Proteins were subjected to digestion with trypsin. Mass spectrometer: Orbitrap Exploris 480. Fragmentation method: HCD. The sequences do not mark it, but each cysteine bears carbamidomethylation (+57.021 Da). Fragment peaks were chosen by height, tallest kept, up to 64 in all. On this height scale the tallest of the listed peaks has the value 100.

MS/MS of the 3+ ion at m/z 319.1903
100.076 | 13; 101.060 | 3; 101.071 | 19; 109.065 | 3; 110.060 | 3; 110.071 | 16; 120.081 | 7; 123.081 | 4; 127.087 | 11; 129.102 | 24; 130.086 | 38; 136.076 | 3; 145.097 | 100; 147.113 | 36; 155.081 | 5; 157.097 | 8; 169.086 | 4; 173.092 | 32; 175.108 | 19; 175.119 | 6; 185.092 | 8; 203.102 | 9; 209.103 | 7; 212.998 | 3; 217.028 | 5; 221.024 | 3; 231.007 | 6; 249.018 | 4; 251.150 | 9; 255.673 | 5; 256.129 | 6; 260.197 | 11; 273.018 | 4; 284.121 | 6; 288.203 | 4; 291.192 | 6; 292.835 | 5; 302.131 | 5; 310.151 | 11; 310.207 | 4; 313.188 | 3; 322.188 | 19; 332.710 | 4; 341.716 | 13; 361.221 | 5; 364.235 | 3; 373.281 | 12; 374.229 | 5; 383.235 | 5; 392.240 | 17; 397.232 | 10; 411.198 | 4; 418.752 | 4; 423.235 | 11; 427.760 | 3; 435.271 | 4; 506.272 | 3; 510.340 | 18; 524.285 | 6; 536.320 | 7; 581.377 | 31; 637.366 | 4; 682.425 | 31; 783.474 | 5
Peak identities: y1 at 147.11, y2 at 260.20, y3 at 373.28, y4 at 510.34, y4++ at 255.67, y5 at 581.38, y5++ at 291.19, y6 at 682.43, y6++ at 341.72, y7 at 783.47, y7++ at 392.24, y8++ at 427.76, b2 at 173.09, y1-H2O at 129.10, y1-NH3 at 130.09, y6-H2O++ at 332.71, y7-H2O++ at 383.24, y8-H2O++ at 418.75, b2-H2O at 155.08, b3-H2O at 256.13, a2 at 145.10, p-H2O+++ at 313.19, int TT-CO at 175.11, int TT-H2O at 185.09, int TT at 203.10, int AH at 209.10, int HL at 251.15, int TAH at 310.15, int AHL at 322.19, int HLL at 364.24, int TTAH at 411.20, int TAHL at 423.24, int AHLL at 435.27, immonium H at 110.07
Interpretation: TATTAHLLK (99%)
Modified residues: none
Explained intensity: 75%
Cleavages seen: 8 of 8
Protein: Glyceraldehyde-3-phosphate dehydrogenase (gap, A0A2A2UIN4)
Position in protein: 39-47
Precursor neutral mass: 954.549 Da
Order not fixed by the main ion series: none